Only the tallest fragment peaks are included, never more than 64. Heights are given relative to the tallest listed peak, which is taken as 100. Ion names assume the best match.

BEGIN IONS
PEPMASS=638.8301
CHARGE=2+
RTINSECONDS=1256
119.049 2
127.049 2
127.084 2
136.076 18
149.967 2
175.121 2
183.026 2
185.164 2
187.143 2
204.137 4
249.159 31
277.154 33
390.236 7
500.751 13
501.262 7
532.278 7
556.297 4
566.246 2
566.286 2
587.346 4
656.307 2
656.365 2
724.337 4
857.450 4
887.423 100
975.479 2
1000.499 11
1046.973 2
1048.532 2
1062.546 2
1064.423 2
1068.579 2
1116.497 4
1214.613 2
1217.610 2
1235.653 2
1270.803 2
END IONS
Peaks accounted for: 136.076: imm(Y) | 175.121: y1 | 249.159: a2 | 277.154: b2 | 390.236: b3 | 500.751: y8^2+ | 532.278: y4 | 887.423: y7 | 1000.499: y8
Candidate: YLLPEENKDR, probability 90%
Precursor error: -0.2 ppm
Intensity explained: 75%
Backbone bonds with an ion: 4 of 9
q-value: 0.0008
Source protein: 2-oxoglutarate-dependent dioxygenase DAO (LOC101511347, A0A1S2Y926)
Protein positions: 175-184
Neutral mass: 1275.646 Da
Residues the ladder does not order: Y1-L2, P4-E6, N7-D9

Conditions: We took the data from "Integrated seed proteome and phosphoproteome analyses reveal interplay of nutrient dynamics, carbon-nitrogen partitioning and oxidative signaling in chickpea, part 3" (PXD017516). The sample under study is from Cicer arietinum. enzyme=trypsin. The peptides were measured on TripleTOF 6600.